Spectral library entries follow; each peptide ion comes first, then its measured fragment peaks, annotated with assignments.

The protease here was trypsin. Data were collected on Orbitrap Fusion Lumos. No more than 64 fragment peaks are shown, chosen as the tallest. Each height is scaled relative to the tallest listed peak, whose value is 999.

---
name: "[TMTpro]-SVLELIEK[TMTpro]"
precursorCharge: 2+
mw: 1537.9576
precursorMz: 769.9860
moz: [211.14, 226.82, 230.17, 232.18, 274.69, 305.21, 321.70, 364.25, 388.29, 392.25, 408.23, 418.30, 433.27, 451.32, 463.32, 473.30, 491.32, 492.29, 508.34, 532.35, 548.37, 562.35, 564.36, 565.36, 576.40, 580.36, 604.40, 661.38, 693.45, 697.41, 697.91, 705.45, 733.44, 760.98, 794.47, 806.53, 810.96, 811.46, 811.97, 818.53, 846.53, 846.98, 847.48, 896.01, 931.62, 935.57, 951.55, 952.05, 952.55, 959.61, 1008.59, 1009.10, 1048.66, 1058.63, 1088.65, 1106.67, 1147.73, 1234.76, 1309.80, 1365.83, 1377.83, 1379.83, 1381.84, 1383.85]
intensity: [51, 175, 223, 78, 45, 160, 47, 45, 120, 375, 55, 44, 42, 524, 99, 46, 331, 42, 64, 53, 177, 75, 59, 239, 47, 475, 348, 47, 365, 92, 122, 68, 710, 153, 53, 298, 41, 138, 229, 72, 687, 214, 353, 46, 48, 250, 60, 125, 201, 495, 52, 72, 239, 43, 316, 51, 112, 122, 95, 79, 323, 650, 207, 999]
assignment: [null, null, null, null, null, "intact tag", null, "a1", null, "b1", null, null, null, "y1", "a2", "b2-H2O", "b2", null, null, null, null, "y2-H2O", null, "y7-H2O(2+)", "a3", "y2", "b3", null, "y3", null, null, "a4", "b4", "p-H2O(2+)", null, "y4", null, null, null, "a5", "b5", null, null, null, "a6", "y5", null, null, null, "b6", null, null, "y6", null, "b7", null, "y7", null, null, null, null, null, null, null]
Conf.: 99%

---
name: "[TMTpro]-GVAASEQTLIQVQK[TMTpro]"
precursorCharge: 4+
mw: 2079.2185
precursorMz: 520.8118
moz: [149.04, 167.05, 212.10, 223.06, 225.04, 226.82, 226.83, 239.09, 259.18, 281.05, 283.05, 299.06, 301.06, 344.98, 346.97, 357.07, 359.03, 361.03, 362.24, 388.29, 415.04, 417.03, 426.19, 436.25, 451.32, 460.30, 461.30, 489.33, 515.78, 532.34, 548.32, 549.31, 558.32, 562.35, 575.00, 579.38, 598.01, 603.38, 665.36, 672.40, 678.45, 688.43, 690.41, 762.43, 789.47, 806.50, 811.40, 812.43, 819.46, 929.22, 1155.92, 1175.76]
intensity: [129, 268, 80, 168, 89, 999, 426, 89, 72, 191, 107, 863, 739, 162, 302, 132, 141, 308, 148, 108, 96, 362, 61, 93, 619, 55, 280, 57, 118, 398, 74, 68, 78, 100, 132, 297, 83, 302, 124, 109, 128, 86, 96, 82, 62, 86, 87, 83, 83, 54, 69, 61]
assignment: [null, null, null, null, null, null, null, null, null, null, null, null, null, null, null, null, null, null, "b1", null, null, null, null, null, "y1", "y5(2+)", "b2", null, null, "b3", null, null, null, "y2-NH3", null, "y2", null, "b4", null, "b5-H2O", "y3", null, "b5", null, "y4-NH3", "y4", null, null, "b6", null, null, null]
Conf.: 99%

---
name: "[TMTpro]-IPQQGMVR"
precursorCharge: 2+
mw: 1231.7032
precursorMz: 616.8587
moz: [203.12, 226.12, 226.82, 226.83, 230.17, 233.18, 257.16, 304.23, 305.21, 317.13, 330.72, 354.18, 371.17, 375.70, 386.24, 390.30, 399.17, 406.23, 411.20, 414.75, 416.20, 418.30, 440.22, 451.32, 462.25, 466.24, 533.26, 542.24, 573.28, 584.87, 590.31, 599.35, 607.85, 613.31, 624.28, 641.30, 643.41, 658.33, 666.02, 701.34, 745.31, 755.38, 781.37, 798.39, 811.46, 815.42, 828.49, 835.65, 928.50, 959.53, 1003.54, 1058.56, 1060.56, 1071.57, 1075.58, 1077.59, 1100.58, 1101.57, 1102.57, 1103.58, 1105.59, 1106.58]
intensity: [12, 51, 189, 96, 45, 12, 40, 39, 160, 20, 16, 83, 21, 15, 17, 198, 16, 20, 63, 93, 14, 500, 19, 24, 42, 22, 22, 61, 18, 60, 26, 13, 19, 19, 23, 41, 43, 15, 13, 16, 19, 60, 22, 183, 20, 804, 49, 14, 43, 55, 99, 76, 87, 469, 694, 999, 16, 21, 35, 54, 51, 61]
assignment: [null, null, null, null, null, null, "y2-NH3", null, "intact tag", "QGM internal", null, "PQQ internal", null, null, null, "a1", null, null, "PQQG internal", null, "QGMV internal", "b1", null, null, "y4", null, null, "PQQGM internal", "y5-NH3", null, "y5", null, "p-H2O(2+)", null, null, "PQQGMV internal", "b3", null, null, "y6-NH3", null, null, null, "y7-NH3", "b5-NH3", "y7", "b5", null, null, "b6", null, null, null, null, null, null, null, null, null, null, null, null]
Conf.: 98%

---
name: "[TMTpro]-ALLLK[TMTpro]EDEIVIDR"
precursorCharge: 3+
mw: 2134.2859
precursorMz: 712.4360
moz: [175.12, 226.82, 230.17, 232.18, 273.12, 290.14, 305.21, 348.26, 376.25, 386.20, 388.29, 403.23, 489.33, 502.30, 574.41, 602.42, 615.38, 638.93, 696.44, 706.77, 715.50, 744.42, 760.96, 767.94, 817.50, 823.98, 859.45, 867.04, 880.53, 881.03, 982.09, 987.58, 988.08, 990.59, 991.09, 1002.08, 1003.58, 1005.09, 1236.75, 1265.68, 1365.79, 1378.76, 1379.76, 1420.79, 1479.88, 1492.83, 1533.88, 1534.88, 1578.94, 1605.93, 1651.94, 1676.97, 1742.99, 1751.02, 1752.02, 1796.99, 1808.05, 1813.01, 1814.02, 1817.02, 1818.02, 1825.05, 1826.06, 1854.06]
intensity: [285, 91, 81, 21, 29, 30, 51, 26, 138, 25, 17, 46, 114, 49, 56, 117, 83, 33, 93, 35, 64, 248, 143, 33, 89, 42, 57, 48, 40, 81, 77, 184, 317, 525, 999, 25, 17, 46, 35, 16, 16, 17, 19, 28, 17, 17, 22, 26, 16, 28, 16, 22, 17, 24, 35, 20, 64, 66, 91, 68, 117, 201, 273, 49]
assignment: ["y1", null, null, null, "y2-NH3", "y2", "intact tag", "a1", "b1", "y3-NH3", null, "y3", "b2", "y4", "b5(2+)", "b3", "y5", "b6(2+)", "b7(2+)", null, "b4", "y6", "b8(2+)", null, "b9(2+)", "y11(2+)", "y7", "b10(2+)", "y12(2+)", "y12(2+) M+1", null, null, null, null, null, null, null, null, null, null, null, null, null, "y9", null, null, "y10", "y10 M+1", null, null, null, null, null, null, null, null, null, null, null, null, null, null, null, null]
Conf.: 99%

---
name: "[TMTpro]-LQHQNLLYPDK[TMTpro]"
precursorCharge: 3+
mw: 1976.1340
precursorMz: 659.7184
moz: [226.82, 230.17, 232.18, 233.18, 305.21, 326.55, 342.21, 356.19, 375.38, 388.29, 390.30, 392.24, 406.24, 418.30, 449.27, 451.32, 463.26, 475.32, 505.81, 506.30, 519.80, 546.36, 562.35, 566.35, 576.35, 580.36, 611.39, 638.38, 639.39, 650.40, 663.40, 679.43, 680.43, 737.45, 738.45, 739.38, 745.38, 826.46, 842.49, 843.50, 866.49, 867.49, 868.51, 884.51, 885.51, 899.51, 900.52, 903.54, 912.04, 925.50, 1013.60, 1019.59, 1085.64, 1088.64, 1155.68, 1156.67, 1157.67, 1160.68, 1162.69]
intensity: [286, 130, 32, 76, 132, 17, 32, 18, 15, 41, 96, 23, 147, 256, 58, 267, 306, 101, 80, 18, 131, 65, 31, 28, 38, 141, 47, 123, 170, 63, 165, 91, 97, 76, 147, 31, 26, 63, 19, 53, 84, 173, 23, 22, 28, 71, 287, 20, 25, 21, 67, 18, 71, 69, 74, 509, 999, 529, 448]
assignment: [null, null, null, null, "intact tag", null, "b3(2+)", "QNL internal", null, null, "a1", null, "b4(2+)", "b1", null, "y1", "b5(2+)", null, null, null, "b6(2+)", "b2", null, "y2", "b7(2+)", null, null, null, null, null, "y3", null, null, null, null, null, null, "y4", null, null, null, null, null, null, null, null, null, null, null, null, null, null, null, null, null, null, null, null, null]
Conf.: 99%